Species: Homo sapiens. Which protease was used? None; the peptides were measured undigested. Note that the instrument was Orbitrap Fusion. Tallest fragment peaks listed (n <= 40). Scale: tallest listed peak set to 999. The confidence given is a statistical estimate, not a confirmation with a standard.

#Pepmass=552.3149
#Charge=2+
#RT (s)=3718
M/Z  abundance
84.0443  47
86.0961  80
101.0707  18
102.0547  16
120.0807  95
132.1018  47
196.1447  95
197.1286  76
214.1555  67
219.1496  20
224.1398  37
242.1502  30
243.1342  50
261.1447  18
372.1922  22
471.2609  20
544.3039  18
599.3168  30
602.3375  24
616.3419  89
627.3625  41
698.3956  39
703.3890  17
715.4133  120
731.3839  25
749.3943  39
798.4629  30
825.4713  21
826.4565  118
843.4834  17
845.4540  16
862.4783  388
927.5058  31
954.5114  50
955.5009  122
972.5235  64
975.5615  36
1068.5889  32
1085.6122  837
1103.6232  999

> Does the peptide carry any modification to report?
Negative.

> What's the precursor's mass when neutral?
(m/z − 1.00728) × 2 = 1102.615 Da.

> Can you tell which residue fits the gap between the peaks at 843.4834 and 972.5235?
Observed difference: 129.0401. Matching residue: glutamate (E). Residue mass: 129.0426.

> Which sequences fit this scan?
1) QLFVRAQEL (very strong)

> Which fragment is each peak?
1103.6232,parent
862.4783,y(7)
955.5009,b(8)-NH3
826.4565,b(7)-NH3
120.0807,imm F
616.3419,y(5)
86.0961,imm L/I
214.1555,a(2)
972.5235,b(8)
954.5114,b(8)-H2O
243.1342,y(2)-H2O
84.0443,imm E-H2O
132.1018,y(1)
627.3625,b(5)-NH3
698.3956,b(6)-NH3
224.1398,b(2)-H2O
975.5615,y(8)
599.3168,y(5)-NH3
242.1502,b(2)
372.1922,b(3)-NH3
825.4713,b(7)-H2O
471.2609,b(4)-NH3
101.0707,a(1)
261.1447,y(2)
843.4834,b(7)
102.0547,imm E
845.4540,y(7)-NH3

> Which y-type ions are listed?
y1, y2, y5, y7 and y8.

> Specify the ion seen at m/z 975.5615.
The ion y(8) accounts for m/z 975.5615: the last 8 residues (LFVRAQEL), charge 1+.